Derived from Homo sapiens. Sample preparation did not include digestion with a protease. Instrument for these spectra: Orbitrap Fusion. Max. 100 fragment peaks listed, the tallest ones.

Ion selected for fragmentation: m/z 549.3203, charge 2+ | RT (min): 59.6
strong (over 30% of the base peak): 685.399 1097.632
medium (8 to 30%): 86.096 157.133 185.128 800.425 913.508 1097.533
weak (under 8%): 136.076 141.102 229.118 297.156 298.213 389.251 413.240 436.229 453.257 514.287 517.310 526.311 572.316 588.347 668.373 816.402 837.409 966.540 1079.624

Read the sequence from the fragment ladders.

The precursor ion (m/z 549.3203, charge 2+) has a neutral mass of 1096.626 Da.

y-ion ladder, read starting at the C-terminus, from H2O plus a proton (19.018):
y 389.251: +370.233 = an open gap
y 517.310: +128.059 = Q
y 588.347: +71.037 = A
y 685.399: +97.052 = P
y 800.425: +115.026 = D
y 913.508: +113.083 = L/I
Mass difference, last y ion to MH+: 184.13 = maybe A + L/I; order not shown

b series, read from the N-terminus, beginning at a proton (1.007):
b2 185.128: +184.121 = maybe A + L/I; order not shown
b3 298.213: +113.085 = L/I
b4 413.240: +115.027 = D
b 966.540: +553.300 = an open gap
What remains between the final b ion and the whole peptide (MH+, less water)? 113.08 = L/I

Joining the ladders at b 966.540 and y 389.251: 257.15 = maybe E + K, or R + T; order not shown

Reading, N- to C-terminus: <184.121>LDPAQ<257.15>L (unresolved stretches are given as masses). L = Leu or Ile.

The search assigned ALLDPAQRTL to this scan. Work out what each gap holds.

AL accounts for the 184.121 gap (calc. 184.121).
RT accounts for the 257.15 gap (calc. 257.149).
Peptide mass: 1096.624 Da (calculated).

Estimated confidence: 0.99
Explained peaks: imm L/I at 86.096 | a2 at 157.133 | b2 at 185.128 | LD internal at 229.118 | PAQ internal at 297.156 | b3 at 298.213 | y3 at 389.251 | b4 at 413.240 | PAQR internal at 453.257 | y4 at 517.310 | y5 at 588.347 | y6-NH3 at 668.373 | y6 at 685.399 | y7 at 800.425 | y8 at 913.508 | b9 at 966.540 | p at 1097.632